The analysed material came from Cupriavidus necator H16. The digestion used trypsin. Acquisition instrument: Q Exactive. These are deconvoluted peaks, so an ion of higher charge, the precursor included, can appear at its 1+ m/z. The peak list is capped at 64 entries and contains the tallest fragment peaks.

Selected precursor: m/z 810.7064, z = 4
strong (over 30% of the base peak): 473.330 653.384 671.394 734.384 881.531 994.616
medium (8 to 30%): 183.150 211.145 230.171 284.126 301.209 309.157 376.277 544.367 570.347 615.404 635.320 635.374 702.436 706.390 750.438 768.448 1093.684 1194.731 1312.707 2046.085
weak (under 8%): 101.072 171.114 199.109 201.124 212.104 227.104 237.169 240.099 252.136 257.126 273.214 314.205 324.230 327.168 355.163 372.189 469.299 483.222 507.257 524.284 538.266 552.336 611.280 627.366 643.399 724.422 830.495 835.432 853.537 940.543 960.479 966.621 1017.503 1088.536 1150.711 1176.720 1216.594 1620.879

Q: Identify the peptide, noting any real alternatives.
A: (tmt)-APATTPLLVTPPGGPTQVPEGAQQSAAPK(tmt), 99%

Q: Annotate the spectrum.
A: imm(Q) at 101.072, internal TP-CO at 171.114, internal PL-CO at 183.150, internal TP at 199.109, internal VT at 201.124, internal PL at 211.145, internal PGG at 212.104, internal PE at 227.104, tag ion at 230.171, y2++ at 237.169, internal PPG at 252.136, internal QQ at 257.126, a1+ at 273.214, internal PEG at 284.126, b1+ at 301.209, internal PPGG at 309.157, internal PLL at 324.230, internal PTQ at 327.168, internal PEGA at 355.163, y1+ at 376.277, b3+ at 469.299, y2+ at 473.330, internal PEGAQ at 483.222, internal PPGGPT at 507.257, internal PGGPTQ at 538.266, y3+ at 544.367, b4-H2O+ at 552.336, b4+ at 570.347, internal PEGAQQ at 611.280, y4+ at 615.404, a5+ at 643.399, b5-H2O+ at 653.384, b5+ at 671.394, y5+ at 702.436, y12++ at 706.390, b6-H2O+ at 750.438, b6+ at 768.448, y6+ at 830.495, a7+ at 853.537, b7+ at 881.531, y7-H2O+ at 940.543, a8+ at 966.621, b8+ at 994.616, b9+ at 1093.684, b10-H2O+ at 1176.720, b10+ at 1194.731, y11+ at 1312.707, y19+ at 2046.085

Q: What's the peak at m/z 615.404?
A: Peak m/z 615.404 -> y4+: the last 4 residues (AAPK), charge 1+.